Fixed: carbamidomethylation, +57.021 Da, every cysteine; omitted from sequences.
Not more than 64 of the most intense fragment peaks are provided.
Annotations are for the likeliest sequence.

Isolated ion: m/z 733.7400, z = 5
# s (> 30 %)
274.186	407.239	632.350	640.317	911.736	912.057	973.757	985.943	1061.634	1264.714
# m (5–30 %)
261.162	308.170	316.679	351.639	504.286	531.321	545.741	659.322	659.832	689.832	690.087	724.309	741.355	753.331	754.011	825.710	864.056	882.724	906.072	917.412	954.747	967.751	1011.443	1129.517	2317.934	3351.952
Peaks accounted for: 659.322 y12^2, 917.412 y18^2, 985.943 y19^2 +H, 1129.517 y22^2 +STV, 882.724 y26^3, 911.736 y27^3 +S, 954.747 y28^3 +E, 973.757 y29^3 +G, 1011.443 y30^3 +L, 308.170 b3 +HGL, 407.239 b4 +V, 504.286 b5 +P, 632.350 b6 +Q, 316.679 b6^2
First choice: HGLVPQLGESGDSESTVHGEGSADVHQATHSHTSGR selected as M+1 [90%]
Molecular formula: C149H231N51O58
Calculated mass: 3662.6694 Da
Explained intensity: 42%
Source protein: Synemin (SYNM, O15061)
Taxon: Homo sapiens
Residues whose order the peaks leave open: H1-L3, G11-E14, S15-V17, G19-D24, V25-R36

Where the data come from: Sampled organism(s): Homo sapiens. Recorded for this sample: material: saphenous vein tissue; clinical group: normal saphenous vein; extract: 4 M guanidine hydrochloride extract. The experiment used HCD for fragmentation.